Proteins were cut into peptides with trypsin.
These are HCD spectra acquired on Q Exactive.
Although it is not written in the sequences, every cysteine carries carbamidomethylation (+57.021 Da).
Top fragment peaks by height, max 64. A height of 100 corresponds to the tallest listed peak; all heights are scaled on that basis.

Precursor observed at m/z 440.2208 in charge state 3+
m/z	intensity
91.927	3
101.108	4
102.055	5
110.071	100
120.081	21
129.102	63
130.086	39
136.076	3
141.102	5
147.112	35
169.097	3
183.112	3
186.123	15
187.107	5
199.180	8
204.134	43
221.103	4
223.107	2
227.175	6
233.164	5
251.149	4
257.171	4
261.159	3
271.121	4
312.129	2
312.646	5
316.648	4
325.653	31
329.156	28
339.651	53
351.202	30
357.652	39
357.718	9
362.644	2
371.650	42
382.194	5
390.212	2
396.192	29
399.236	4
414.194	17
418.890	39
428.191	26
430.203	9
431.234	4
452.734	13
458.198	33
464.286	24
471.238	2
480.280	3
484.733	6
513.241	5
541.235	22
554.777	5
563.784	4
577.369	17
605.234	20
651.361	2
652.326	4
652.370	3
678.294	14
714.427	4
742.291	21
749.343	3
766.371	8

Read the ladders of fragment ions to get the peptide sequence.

The neutral mass is 1317.641 Da for the 3+ precursor at m/z 440.2208.

y ladder from the C-terminus, baseline water + proton = 19.018:
y1 147.112: +128.094 = K
y2 204.134: +57.022 = G
y3 351.202: +147.068 = F
y4 464.286: +113.084 = L/I
y5 577.369: +113.083 = L/I
y6 714.427: +137.058 = H
What is left from the last y ion to MH+: 604.22 = a gap, not read here

From the N-terminus, the b series, with one proton (1.007) as its origin:
b? 329.156: +328.149 = a gap, not read here
b? 458.198: +129.042 = E
b? 605.234: +147.036 = M(+15.99)
b? 742.291: +137.057 = H

From these steps alone: <328.149>EM[Oxidation]HLLFGK. L = Leu or Ile.

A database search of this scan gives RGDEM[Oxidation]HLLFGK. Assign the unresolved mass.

328.149: RGD, 328.150 by calculation
The peptide's calculated mass is 1317.650 Da.

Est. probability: 0.90
Peak labels: 110.071 -> imm H, 129.102 -> y(1)-18, 204.134 -> y(2), 371.650 -> b(6)^2, 130.086 -> y(1)-17, 418.890 -> parent-64^3, 147.112 -> y(1), 458.198 -> b(4), 351.202 -> y(3), 329.156 -> b(3), 428.191 -> b(7)^2, 464.286 -> y(4), 541.235 -> b(5)-64, 742.291 -> b(6), 120.081 -> imm F, 605.234 -> b(5), 577.369 -> y(5), 186.123 -> y(2)-18, 678.294 -> b(6)-64, 430.203 -> a(4), 357.718 -> y(6)^2, 199.180 -> internal-LL-28, 484.733 -> b(8)^2, 227.175 -> internal-LL, 187.107 -> y(2)-17, 233.164 -> internal-LF-28, 102.055 -> imm E, 714.427 -> y(6), 399.236 -> y(7)-64^2, 431.234 -> y(7)^2, 251.149 -> internal-HL, 101.108 -> imm K, 261.159 -> internal-LF, 312.129 -> b(3)-17, 362.644 -> b(6)-18^2